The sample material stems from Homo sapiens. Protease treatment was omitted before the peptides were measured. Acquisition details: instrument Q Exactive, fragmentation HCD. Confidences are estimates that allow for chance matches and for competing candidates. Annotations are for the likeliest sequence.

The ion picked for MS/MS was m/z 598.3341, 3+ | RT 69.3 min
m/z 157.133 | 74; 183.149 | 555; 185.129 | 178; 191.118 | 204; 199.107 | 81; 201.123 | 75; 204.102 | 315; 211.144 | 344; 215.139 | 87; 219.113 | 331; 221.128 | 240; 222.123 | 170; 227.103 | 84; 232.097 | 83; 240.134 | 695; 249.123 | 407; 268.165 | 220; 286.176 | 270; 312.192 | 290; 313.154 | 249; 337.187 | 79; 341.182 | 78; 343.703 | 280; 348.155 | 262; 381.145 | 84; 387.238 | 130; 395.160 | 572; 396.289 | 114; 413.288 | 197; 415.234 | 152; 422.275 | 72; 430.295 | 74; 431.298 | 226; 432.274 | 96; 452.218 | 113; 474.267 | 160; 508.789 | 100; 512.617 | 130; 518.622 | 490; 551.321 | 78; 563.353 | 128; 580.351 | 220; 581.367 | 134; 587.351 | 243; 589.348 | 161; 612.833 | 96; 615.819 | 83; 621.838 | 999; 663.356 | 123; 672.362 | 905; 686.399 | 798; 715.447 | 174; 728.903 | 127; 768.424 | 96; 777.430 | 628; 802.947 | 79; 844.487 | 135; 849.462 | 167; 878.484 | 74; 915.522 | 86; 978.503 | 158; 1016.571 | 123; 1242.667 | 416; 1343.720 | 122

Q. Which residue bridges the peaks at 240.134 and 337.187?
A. Spacing 97.053 -> proline (P), residue mass 97.053.

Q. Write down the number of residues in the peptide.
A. Residue count: 16.

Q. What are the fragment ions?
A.
y4+: 474.267
y5+: 587.351
y6+: 715.447
y7+: 844.487
y8+: 915.522
y9+: 1016.571
y9++: 508.789
y11+: 1242.667
y11++: 621.838
y12+: 1343.720
y12++: 672.362
y13++: 728.903
y14++: 777.430
y14+++: 518.622
b2+: 240.134
b3+: 337.187
b5+: 551.321
y11-H2O++: 612.833
y12-H2O++: 663.356
y14-H2O++: 768.424
b2-H2O+: 222.123
internal-PIT: 312.192

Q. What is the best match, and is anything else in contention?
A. [Gln->pyro-Glu]-QKPITPETAEKLARDL (very high)